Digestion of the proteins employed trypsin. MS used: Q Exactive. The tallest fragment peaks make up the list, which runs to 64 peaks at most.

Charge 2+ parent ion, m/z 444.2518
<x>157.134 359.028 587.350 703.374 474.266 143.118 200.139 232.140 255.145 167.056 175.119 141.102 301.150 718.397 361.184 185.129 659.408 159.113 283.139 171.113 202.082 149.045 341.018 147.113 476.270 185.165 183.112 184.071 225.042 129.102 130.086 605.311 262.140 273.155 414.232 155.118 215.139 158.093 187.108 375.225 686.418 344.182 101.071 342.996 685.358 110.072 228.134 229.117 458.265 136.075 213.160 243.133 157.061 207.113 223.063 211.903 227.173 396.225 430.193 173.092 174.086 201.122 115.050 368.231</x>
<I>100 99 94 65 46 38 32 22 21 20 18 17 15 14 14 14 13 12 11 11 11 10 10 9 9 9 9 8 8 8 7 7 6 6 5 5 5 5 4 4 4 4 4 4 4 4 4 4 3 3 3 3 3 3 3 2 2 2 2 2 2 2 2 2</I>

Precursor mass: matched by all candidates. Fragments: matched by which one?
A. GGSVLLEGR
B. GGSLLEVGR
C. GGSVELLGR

Option A: GGSVLLEGR.

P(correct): 99%
Ion assignments:
- b2, 115.050
- y1-NH3, 158.093
- a3, 174.086
- y1, 175.119
- b3-H2O, 184.071
- b3, 202.082
- y2, 232.140
- a4, 273.155
- b4-H2O, 283.139
- b4, 301.150
- y3, 361.184
- b5-H2O, 396.225
- b5, 414.232
- y4, 474.266
- y5, 587.350
- y6, 686.418